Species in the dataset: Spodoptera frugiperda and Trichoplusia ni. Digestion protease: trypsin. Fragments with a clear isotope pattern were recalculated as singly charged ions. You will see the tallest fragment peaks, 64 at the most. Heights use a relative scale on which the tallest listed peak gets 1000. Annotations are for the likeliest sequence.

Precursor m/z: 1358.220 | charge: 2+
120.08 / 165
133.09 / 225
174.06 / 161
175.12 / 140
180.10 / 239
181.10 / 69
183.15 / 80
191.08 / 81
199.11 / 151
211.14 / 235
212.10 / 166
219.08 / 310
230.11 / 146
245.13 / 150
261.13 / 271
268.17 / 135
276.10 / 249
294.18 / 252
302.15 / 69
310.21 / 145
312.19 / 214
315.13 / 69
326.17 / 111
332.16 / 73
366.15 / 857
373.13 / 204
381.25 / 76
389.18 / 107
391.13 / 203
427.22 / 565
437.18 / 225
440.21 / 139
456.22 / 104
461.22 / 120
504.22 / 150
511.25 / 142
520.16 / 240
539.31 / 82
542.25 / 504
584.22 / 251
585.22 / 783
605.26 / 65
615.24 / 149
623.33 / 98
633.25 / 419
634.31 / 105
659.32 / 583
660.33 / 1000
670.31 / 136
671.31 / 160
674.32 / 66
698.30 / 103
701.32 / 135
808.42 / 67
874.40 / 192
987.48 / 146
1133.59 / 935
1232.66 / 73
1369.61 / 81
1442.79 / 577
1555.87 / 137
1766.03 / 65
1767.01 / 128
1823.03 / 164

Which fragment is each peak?
623.33 (y5), 808.42 (y7 +NA), 1133.59 (y10 +PVE), 1232.66 (y11 +V), 1442.79 (y13 +PI), 1555.87 (y14 +L), 1766.03 (y16 +PI), 1823.03 (y17 +G), 261.13 (b2 +IM(+15.99)), 389.18 (b3 +Q), 504.22 (b4 +D), 633.25 (b5 +E), 440.21 (b4-CH4SO), 615.24 (b5-H2O), 605.26 (a5), 268.17 (int GPI), 302.15 (int FGP), 310.21 (int PIV), 315.13 (int ENA), 326.17 (int PVE), 373.13 (int QDE), 381.25 (int GPIL), 391.13 (int M(+15.99)QD), 511.25 (int PVENA), 674.32 (int PVENAY), 120.08 (Imm-F), 1767.01 (y16 iso1)

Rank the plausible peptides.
{"IM(+15.99)QDEIFGPILPIVPVENAYEAIK": "99%"}

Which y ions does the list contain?
y5, y7, y10, y11, y13, y14, y16 and y17.